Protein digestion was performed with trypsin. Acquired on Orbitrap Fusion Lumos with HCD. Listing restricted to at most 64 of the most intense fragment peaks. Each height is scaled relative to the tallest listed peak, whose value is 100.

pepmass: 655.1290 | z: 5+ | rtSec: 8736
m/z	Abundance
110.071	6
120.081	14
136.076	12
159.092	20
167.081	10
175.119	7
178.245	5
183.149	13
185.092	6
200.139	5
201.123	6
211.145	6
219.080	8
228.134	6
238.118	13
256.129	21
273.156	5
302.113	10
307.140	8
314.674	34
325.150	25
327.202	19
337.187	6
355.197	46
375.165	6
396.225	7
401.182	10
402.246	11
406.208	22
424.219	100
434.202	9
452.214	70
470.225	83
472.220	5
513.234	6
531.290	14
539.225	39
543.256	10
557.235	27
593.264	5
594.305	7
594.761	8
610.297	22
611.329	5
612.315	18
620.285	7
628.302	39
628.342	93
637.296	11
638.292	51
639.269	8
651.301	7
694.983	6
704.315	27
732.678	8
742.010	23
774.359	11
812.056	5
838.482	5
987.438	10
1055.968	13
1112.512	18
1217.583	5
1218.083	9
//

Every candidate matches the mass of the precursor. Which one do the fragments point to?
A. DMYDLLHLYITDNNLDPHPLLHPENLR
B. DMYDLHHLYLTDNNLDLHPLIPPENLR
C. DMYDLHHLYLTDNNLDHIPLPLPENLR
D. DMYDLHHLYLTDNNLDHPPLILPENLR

Answer: C

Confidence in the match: 99%
Fragment matches:
  628.342 y(5)
  314.674 y(5)^2+
  704.315 b(17)^3+
  742.010 b(18)^3+
  1112.512 b(18)^2+
  531.290 y(4)
  1055.968 b(17)^2+
  136.076 Y immonium
  774.359 b(19)^3+
  402.246 y(3)
  987.438 b(16)^2+
  1218.083 b(20)^2+ isotope
  594.761 b(9)^2+
  219.080 a(2)
  651.301 b(10)^2+
  175.119 y(1)
  620.285 b(15)^3+
  110.071 H immonium
  513.234 b(8)^2+
  812.056 b(20)^3+
  1217.583 b(20)^2+
  838.482 y(7)